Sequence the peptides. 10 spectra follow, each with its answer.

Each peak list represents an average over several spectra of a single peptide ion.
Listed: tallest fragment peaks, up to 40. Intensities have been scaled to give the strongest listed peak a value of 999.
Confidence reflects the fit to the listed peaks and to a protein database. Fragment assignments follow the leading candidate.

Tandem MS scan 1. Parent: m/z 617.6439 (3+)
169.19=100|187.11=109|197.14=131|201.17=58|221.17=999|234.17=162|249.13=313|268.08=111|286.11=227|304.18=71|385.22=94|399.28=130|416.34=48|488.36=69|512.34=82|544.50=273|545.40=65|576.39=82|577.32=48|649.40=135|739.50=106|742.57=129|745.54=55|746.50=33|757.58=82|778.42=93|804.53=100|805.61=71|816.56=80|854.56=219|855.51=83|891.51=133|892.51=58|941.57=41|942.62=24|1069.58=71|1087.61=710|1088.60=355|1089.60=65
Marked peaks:
234.17 → y2 +SK
512.34 → y4 +YN(deam)
649.40 → y5 +H
778.42 → y6 +E
891.51 → y7 +I
1087.61 → y9 +PV
544.50 → y9^2
249.13 → b2 +TF
1069.58 → y9-H2O
221.17 → a2
892.51 → y7 isotope
1088.60 → y9 isotope
Top candidate: TFVDSTLPVIEHYN(deam)SK, probability 0.90
Molecular formula: C84H127N19O28 | Order not shown by the fragments: T1-F2, V3-L7, P8-V9, Y13-N14, S15-K16

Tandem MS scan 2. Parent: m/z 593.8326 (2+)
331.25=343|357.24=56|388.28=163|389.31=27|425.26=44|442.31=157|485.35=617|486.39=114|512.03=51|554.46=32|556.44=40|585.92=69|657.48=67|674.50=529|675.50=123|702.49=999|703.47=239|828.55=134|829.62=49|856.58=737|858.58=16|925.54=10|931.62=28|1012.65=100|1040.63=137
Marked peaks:
331.25 → y3 +PSK
388.28 → y4 +G
485.35 → y5 +P
931.62 → y9
442.31 → b4
702.49 → b6 +LF
856.58 → b8 +PG
1040.63 → b10 +PS
425.26 → b4-NH3
674.50 → a6
828.55 → a8
1012.65 → y10-H2O or a10
389.31 → y4 isotope
486.39 → y5 isotope
703.47 → b6 isotope
Top candidate: RVGELFPGPSK, probability 0.99
Molecular formula: C54H87N15O15 | Order not shown by the fragments: R1-V2, G3-E4, L5-F6, P9-S10

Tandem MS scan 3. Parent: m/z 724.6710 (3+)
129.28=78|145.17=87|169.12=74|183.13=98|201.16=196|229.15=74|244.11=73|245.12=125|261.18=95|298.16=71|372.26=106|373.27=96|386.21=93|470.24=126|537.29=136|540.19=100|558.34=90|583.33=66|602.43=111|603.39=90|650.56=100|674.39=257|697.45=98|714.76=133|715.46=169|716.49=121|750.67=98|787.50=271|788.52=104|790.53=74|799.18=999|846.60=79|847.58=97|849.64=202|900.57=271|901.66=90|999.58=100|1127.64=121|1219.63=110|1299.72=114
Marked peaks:
537.29 → y4
674.39 → y5 +H
787.50 → y6 +L
900.57 → y7 +I
999.58 → y8 +V
1127.64 → y9 +Q
1299.72 → y11 +GD
650.56 → y11^2
714.76 → y12^2 +E
750.67 → y13^2 +A
799.18 → y14^2 +P
849.64 → y15^2 +T
145.17 → b2 +SG
386.21 → b5-H2O
558.34 → b7-H2O
261.18 → a4
788.52 → y6 isotope
901.66 → y7 isotope
Top candidate: SGSGDATPAEGDQVILHC(cam)TTR, probability 0.99
Molecular formula: C87H142N28O35S | Order not shown by the fragments: S1-G2, S3-A6, G11-D12, C18-R21

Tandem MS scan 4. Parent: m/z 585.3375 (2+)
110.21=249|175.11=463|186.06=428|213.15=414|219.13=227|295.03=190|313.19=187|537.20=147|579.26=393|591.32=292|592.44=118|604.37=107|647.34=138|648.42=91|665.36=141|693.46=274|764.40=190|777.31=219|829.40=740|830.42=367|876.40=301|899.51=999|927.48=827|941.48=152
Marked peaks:
579.26 → y5
829.40 → y7 +HI
213.15 → b2 +VL
591.32 → b5 +QHI
876.40 → b8 +DGI
313.19 → a3
110.21 → Imm-H
592.44 → b5 isotope
830.42 → y7 isotope
Top candidate: VLQHIDGIFK, probability 0.90
Molecular formula: C55H88N14O14 | Order not shown by the fragments: V1-L2, H4-I5, D6-I8, F9-K10

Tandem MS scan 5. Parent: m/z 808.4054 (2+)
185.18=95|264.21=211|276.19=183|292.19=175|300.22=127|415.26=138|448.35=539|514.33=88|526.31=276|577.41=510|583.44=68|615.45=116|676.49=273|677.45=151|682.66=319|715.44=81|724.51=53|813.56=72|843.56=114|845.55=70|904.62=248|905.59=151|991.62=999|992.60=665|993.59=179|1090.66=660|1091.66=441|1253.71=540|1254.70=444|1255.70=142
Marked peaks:
448.35 → y4
577.41 → y5 +E
676.49 → y6 +V
904.62 → y8 +DL
991.62 → y9 +S
1090.66 → y10 +V
1253.71 → y11 +Y
526.31 → b4
682.66 → y12-H2O^2
677.45 → y6 isotope
905.59 → y8 isotope
992.60 → y9 isotope
1091.66 → y10 isotope
1254.70 → y11 isotope
Top candidate: SFQYVSDLVEGLMK, probability 0.99
Molecular formula: C73H114N16O23S | Order not shown by the fragments: S1-Q3, D7-L8, G11-K14

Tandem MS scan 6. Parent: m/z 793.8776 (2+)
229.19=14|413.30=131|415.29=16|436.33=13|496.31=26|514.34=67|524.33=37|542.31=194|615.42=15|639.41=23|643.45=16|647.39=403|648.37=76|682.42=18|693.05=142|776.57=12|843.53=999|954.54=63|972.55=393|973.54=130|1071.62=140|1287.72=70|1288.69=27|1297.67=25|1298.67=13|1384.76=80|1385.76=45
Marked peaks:
647.39 → y5
843.53 → y7 +PV
972.55 → y8 +E
1071.62 → y9 +V
1287.72 → y11 +TD
1384.76 → y12 +P
693.05 → y12^2
615.42 → b6
413.30 → y7-H2O^2
954.54 → y8-H2O
648.37 → y5 isotope
973.54 → y8 isotope
1288.69 → y11 isotope
1385.76 → y12 isotope
Top candidate: TTPTDVEPVPQSC(cam)R, probability 0.90
Molecular formula: C65H107N19O25S | Order not shown by the fragments: T4-D5, P8-V9, P10-R14

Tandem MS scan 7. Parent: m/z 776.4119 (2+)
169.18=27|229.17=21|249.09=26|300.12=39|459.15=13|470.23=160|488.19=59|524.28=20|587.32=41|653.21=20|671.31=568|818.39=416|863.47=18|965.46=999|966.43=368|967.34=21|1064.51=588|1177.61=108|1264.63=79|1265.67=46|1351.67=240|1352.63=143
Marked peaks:
671.31 → y6
818.39 → y7 +F
965.46 → y8 +F
1064.51 → y9 +V
1177.61 → y10 +L
1264.63 → y11 +S
1351.67 → y12 +S
488.19 → b5
587.32 → b6 +V
653.21 → y6-H2O
470.23 → b5-H2O
863.47 → b8-H2O
966.43 → y8 isotope
1265.67 → y11 isotope
1352.63 → y12 isotope
Top candidate: TVSSLVFFPQSSPR, probability 0.99
Molecular formula: C71H110N18O21 | Order not shown by the fragments: T1-V2, P9-R14

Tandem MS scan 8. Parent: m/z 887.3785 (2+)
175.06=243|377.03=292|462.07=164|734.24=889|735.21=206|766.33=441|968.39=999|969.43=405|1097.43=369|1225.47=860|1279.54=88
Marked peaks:
175.06 → y1 +R
734.24 → y6
968.39 → y8 +AY
1225.47 → y10 +EQ
377.03 → b3 +SEC(cam)
1279.54 → y11-NH3
735.21 → y6 isotope
969.43 → y8 isotope
Top candidate: SEC(cam)TAEQAYTWSQGR, probability 0.90
Molecular formula: C73H108N22O28S | Protein's organism: Zea mays | Order not shown by the fragments: S1-C3, T4-A5, E6-Q7, A8-Y9, T10-G14

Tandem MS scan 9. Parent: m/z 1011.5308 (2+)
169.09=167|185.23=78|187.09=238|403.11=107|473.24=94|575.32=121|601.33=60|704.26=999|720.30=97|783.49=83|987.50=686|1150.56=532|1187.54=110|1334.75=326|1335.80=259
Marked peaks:
704.26 → y6
987.50 → y9 +GLI
1150.56 → y10 +Y
1334.75 → y12 +IA
187.09 → b2 +SV
403.11 → b4 +ES
575.32 → b6 +GD
169.09 → b2-H2O
783.49 → b8-H2O
1187.54 → b12-H2O
1335.80 → y12 isotope
Top candidate: SVESGDLIAYGLIPEFVGR, probability 0.90
Molecular formula: C92H144N22O29 | Order not shown by the fragments: S1-V2, E3-S4, G5-D6, I8-A9, G11-I13, P14-R19

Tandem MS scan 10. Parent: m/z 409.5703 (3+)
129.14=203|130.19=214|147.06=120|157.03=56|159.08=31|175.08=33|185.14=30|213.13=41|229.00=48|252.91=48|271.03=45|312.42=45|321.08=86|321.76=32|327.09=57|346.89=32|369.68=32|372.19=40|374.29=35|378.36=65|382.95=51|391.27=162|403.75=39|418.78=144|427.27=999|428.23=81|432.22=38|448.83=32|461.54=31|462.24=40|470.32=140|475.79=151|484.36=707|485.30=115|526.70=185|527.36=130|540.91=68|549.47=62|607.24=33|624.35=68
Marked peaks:
147.06 → y1 +K
374.29 → y3 +NI
372.19 → b3 +RQS
321.08 → b5^2 +LR
369.68 → b6^2 +P
427.27 → b7^2 +D
484.36 → b8^2 +N
540.91 → b9^2 +I
129.14 → a1 or y1-H2O
Top candidate: RQSLRPDNIK, probability 0.99
Molecular formula: C51H91N19O16 | Protein's organism: Zea mays | Order not shown by the fragments: R1-S3, L4-R5

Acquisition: The sample is from Zea mays. Tandem mass spectra were obtained by HCD. Expect fragment mass errors of up to 0.5 m/z.